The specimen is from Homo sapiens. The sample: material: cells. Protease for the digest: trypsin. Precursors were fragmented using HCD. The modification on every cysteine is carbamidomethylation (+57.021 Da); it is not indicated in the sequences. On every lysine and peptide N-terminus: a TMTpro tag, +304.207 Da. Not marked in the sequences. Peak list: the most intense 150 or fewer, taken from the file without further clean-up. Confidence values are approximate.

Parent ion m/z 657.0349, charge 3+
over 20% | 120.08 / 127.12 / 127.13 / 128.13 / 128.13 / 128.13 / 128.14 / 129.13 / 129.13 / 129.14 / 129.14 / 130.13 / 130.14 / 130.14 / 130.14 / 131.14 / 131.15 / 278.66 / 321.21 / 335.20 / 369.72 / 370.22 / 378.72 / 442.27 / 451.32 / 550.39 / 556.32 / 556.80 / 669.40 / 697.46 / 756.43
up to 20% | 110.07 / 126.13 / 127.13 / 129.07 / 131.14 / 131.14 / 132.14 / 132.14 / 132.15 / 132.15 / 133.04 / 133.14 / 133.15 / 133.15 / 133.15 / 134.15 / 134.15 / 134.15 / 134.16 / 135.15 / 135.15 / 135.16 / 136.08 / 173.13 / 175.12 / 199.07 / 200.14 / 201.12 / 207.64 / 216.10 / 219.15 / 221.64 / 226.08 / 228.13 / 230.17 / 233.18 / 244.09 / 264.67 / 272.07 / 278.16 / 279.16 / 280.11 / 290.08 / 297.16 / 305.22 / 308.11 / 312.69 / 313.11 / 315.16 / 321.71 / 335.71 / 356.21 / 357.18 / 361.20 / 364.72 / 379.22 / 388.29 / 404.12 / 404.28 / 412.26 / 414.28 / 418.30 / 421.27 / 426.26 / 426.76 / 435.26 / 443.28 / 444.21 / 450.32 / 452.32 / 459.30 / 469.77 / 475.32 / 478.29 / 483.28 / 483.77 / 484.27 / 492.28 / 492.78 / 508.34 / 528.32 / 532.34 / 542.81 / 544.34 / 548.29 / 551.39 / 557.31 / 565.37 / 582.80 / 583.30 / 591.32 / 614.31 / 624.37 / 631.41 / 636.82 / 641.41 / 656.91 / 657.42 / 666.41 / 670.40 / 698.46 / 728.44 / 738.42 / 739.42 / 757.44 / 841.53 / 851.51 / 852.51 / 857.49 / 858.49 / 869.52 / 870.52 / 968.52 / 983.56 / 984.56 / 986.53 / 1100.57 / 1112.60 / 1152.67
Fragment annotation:
y1: 451.32
b2²⁺: 278.66
b4-H2O²⁺: 369.72
y2: 550.39
b4²⁺: 378.72
b1: 442.27
reporter: 131.14
reporter: 130.13
b3²⁺: 335.20
b2: 556.32
y3: 697.46
reporter: 130.14
reporter: 129.13
reporter: 130.14
reporter: 127.13
reporter: 131.15
reporter: 127.12
reporter: 129.14
reporter: 128.14
reporter: 129.13
reporter: 129.14
reporter: 128.13
b4: 756.43
b3: 669.40
reporter: 130.14
imm. F: 120.08
reporter: 128.13
reporter: 128.13
b4-H2O²⁺ isotope: 370.22
b7²⁺: 556.80
reporter: 127.13
reporter: 126.13
y4: 857.49
reporter: 135.15
reporter: 133.15
b6²⁺: 492.28
reporter: 132.14
b4-H2O: 738.42
reporter: 133.14
reporter: 134.15
reporter: 132.15
reporter: 132.15
reporter: 134.15
tag ion: 305.22
reporter: 132.14
imm. H: 110.07
imm. C(cam): 133.04
reporter: 135.16
reporter: 131.14
reporter: 133.15
reporter: 131.14
reporter: 134.15
b1²⁺: 221.64
b5-H2O²⁺: 426.26
reporter: 133.15
y2 isotope: 551.39
y1 isotope: 452.32
b6²⁺ isotope: 492.78
b7²⁺ isotope: 557.31
b5: 869.52
b4²⁺ isotope: 379.22
int CF-CO: 280.11
reporter: 134.16
b2²⁺ isotope: 279.16
a1: 414.28
reporter: 135.15
int NE: 244.09
b3²⁺ isotope: 335.71
y3 isotope: 698.46
a3: 641.41
b5-H2O: 851.51
b3 isotope: 670.40
int NL: 228.13
b4 isotope: 757.44
int NEC: 404.12
int NE-H2O: 226.08
b5²⁺: 435.26
b6: 983.56
int LS-CO: 173.13
int LS: 201.12
y5: 986.53
b7: 1112.60
y4 isotope: 858.49
b5-H2O²⁺ isotope: 426.76
b7-NH3²⁺: 548.29
b6-NH3²⁺: 483.77
y6: 1100.57
a5: 841.53
a4: 728.44
int NLS: 315.16
int NE-CO: 216.10
b1 isotope: 443.28
b4-H2O isotope: 739.42
a2: 528.32
b6 isotope: 984.56
int EC: 290.08
int CF: 308.11
b8²⁺: 636.82
b5 isotope: 870.52
int NL-CO: 200.14
y5-H2O: 968.52
int EC-H2O: 272.07
b5-H2O isotope: 852.51
int NLS-H2O: 297.16
int LNE: 357.18
int SLNE: 444.21
b6-NH3²⁺ isotope: 484.27
b6-H2O²⁺: 483.28
Assignment: HNLSLNECFVK
How sure: almost certain
Mods: only the fixed ones | Formula: C75[13C]14H143N19[15N]4O24S | Calculated mass: 1968.0748 Da | Bond coverage: 10 of 10 | Order not fixed by the main ion series: none